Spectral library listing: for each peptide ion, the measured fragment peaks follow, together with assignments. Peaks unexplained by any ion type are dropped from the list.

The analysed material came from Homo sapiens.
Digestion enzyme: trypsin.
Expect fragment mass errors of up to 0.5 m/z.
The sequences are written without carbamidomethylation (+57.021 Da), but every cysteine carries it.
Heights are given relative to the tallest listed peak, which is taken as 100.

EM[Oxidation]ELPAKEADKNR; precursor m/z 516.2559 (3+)
-----
209.19,13 (y3++)
259.12,18 (b2-H2O)
302.17,50 (y5++)
381.50,35 (y10+++)
388.07,78 (b3-H2O)
417.28,28 (y3)
431.09,13 (y7++)
466.48,24 (y8++)
501.21,28 (b4-H2O)
532.42,27 (y4)
571.54,44 (y10++)
636.00,100 (y11++)
732.50,40 (y6)
860.56,8 (y7)
926.48,17 (b8-H2O)
-----
Probability correct: 99%

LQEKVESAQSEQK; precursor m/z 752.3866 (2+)
-----
242.24,8 (b2)
275.06,4 (y2)
353.26,8 (b3-H2O)
371.12,18 (b3)
386.20,8 (y3-H2O)
491.31,23 (y4)
499.36,9 (b4)
567.51,23 (y10++)
580.31,11 (b5-H2O)
598.44,22 (b5)
619.41,17 (y5)
622.98,22 (y11-H2O++)
632.11,58 (y11++)
690.39,22 (y6)
727.48,36 (b6)
743.76,63 (p-H2O++)
777.41,72 (y7)
778.52,22 (y7 M+1)
814.54,13 (b7)
868.39,8 (b8-NH3)
885.49,19 (b8)
906.44,100 (y8)
907.45,38 (y8 M+1)
1005.48,77 (y9)
1006.54,52 (y9 M+1)
1013.43,27 (b9)
1014.59,10 (b9 M+1)
1133.50,25 (y10)
1229.63,22 (b11)
1230.68,12 (b11 M+1)
1245.70,7 (y11-NH3)
1262.65,35 (y11)
1263.68,22 (y11 M+1)
1357.59,3 (b12)
-----
Probability correct: 99%

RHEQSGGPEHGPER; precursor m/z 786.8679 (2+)
-----
277.16,6 (b2-NH3)
294.29,13 (b2)
384.19,9 (y3-NH3)
551.18,5 (b4)
595.50,100 (y5)
596.43,39 (y5 M+1)
677.36,7 (b6-H2O)
699.99,38 (b13++ or y13-H2O++)
752.52,32 (b7)
821.45,25 (y7)
878.39,23 (y8)
978.63,93 (b9)
979.63,30 (b9 M+1)
1004.52,3 (y10-H2O)
1005.45,14 (y10-NH3)
1115.47,19 (b10)
1150.72,17 (y11)
1279.80,33 (y12)
1399.76,19 (y13-NH3)
1416.82,23 (y13)
-----
Probability correct: 99%